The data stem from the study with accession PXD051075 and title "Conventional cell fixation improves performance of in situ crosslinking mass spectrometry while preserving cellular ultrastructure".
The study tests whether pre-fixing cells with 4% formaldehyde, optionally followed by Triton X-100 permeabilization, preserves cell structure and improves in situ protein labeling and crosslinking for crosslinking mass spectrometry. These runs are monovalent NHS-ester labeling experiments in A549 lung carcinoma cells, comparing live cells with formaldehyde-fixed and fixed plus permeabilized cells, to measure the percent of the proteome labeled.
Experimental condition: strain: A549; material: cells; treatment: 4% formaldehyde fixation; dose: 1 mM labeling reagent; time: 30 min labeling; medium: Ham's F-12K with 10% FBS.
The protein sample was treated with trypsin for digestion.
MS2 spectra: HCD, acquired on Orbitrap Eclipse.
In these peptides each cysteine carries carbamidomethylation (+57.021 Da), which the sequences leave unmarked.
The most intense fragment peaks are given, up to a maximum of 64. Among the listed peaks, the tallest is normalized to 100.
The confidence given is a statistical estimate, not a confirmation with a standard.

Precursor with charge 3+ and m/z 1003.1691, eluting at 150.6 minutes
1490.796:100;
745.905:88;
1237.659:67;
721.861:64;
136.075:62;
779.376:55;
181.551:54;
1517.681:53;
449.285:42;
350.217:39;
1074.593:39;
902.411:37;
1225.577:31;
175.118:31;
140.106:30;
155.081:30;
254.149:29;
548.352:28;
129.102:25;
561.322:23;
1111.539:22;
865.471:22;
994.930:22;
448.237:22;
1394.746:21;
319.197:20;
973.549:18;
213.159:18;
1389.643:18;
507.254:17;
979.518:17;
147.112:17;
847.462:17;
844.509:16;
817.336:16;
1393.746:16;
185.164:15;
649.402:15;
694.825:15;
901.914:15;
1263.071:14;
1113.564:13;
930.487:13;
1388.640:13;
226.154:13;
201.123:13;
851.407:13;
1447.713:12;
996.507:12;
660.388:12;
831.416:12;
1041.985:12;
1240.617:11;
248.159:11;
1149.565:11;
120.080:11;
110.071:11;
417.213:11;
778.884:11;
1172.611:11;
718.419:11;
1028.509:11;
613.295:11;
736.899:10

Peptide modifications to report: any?
Yes: propionylation on K20.

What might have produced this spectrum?
  VIHVVTSEMDNYEPGVYTEK(prop)VLEATK | 0.90

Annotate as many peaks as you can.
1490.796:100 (y13);
745.905:88 (y13++);
1237.659:67 (y10);
721.861:64 (none);
136.075:62 (imm Y);
779.376:55 (none);
181.551:54 (none);
1517.681:53 (b13);
449.285:42 (b4);
350.217:39 (b3);
1074.593:39 (y9);
902.411:37 (none);
1225.577:31 (b11);
175.118:31 (none);
140.106:30 (none);
155.081:30 (internal PG);
254.149:29 (internal PGV);
548.352:28 (b5);
129.102:25 (y1-H2O);
561.322:23 (y5);
1111.539:22 (b10);
865.471:22 (b8);
994.930:22 (none);
448.237:22 (y4);
1394.746:21 (y12 iso1);
319.197:20 (y3);
973.549:18 (y8);
213.159:18 (b2);
1389.643:18 (y24-NH3++);
507.254:17 (none);
979.518:17 (none);
147.112:17 (y1);
847.462:17 (b8-H2O);
844.509:16 (y7);
817.336:16 (none);
1393.746:16 (y12);
185.164:15 (a2);
649.402:15 (b6);
694.825:15 (b12++);
901.914:15 (none);
1263.071:14 (none);
1113.564:13 (none);
930.487:13 (none);
1388.640:13 (b12);
226.154:13 (none);
201.123:13 (internal VT);
851.407:13 (none);
1447.713:12 (none);
996.507:12 (b9);
660.388:12 (y6);
831.416:12 (none);
1041.985:12 (none);
1240.617:11 (none);
248.159:11 (y2);
1149.565:11 (none);
120.080:11 (none);
110.071:11 (imm H);
417.213:11 (internal PGVY);
778.884:11 (none);
1172.611:11 (none);
718.419:11 (b7-H2O);
1028.509:11 (none);
613.295:11 (b11++);
736.899:10 (y13-H2O++)

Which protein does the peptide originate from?
Catenin alpha-1 (CTNNA1, P35221, Homo sapiens), residues 552 to 577.

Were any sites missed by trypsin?
Zero.

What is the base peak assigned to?
At m/z 1490.796: y13, corresponding to the last 13 residues (PGVYTEKVLEATK), charge 1+.

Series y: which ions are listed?
y1, y2, y3, y4, y5, y6, y7, y8, y9, y10, y12 and y13.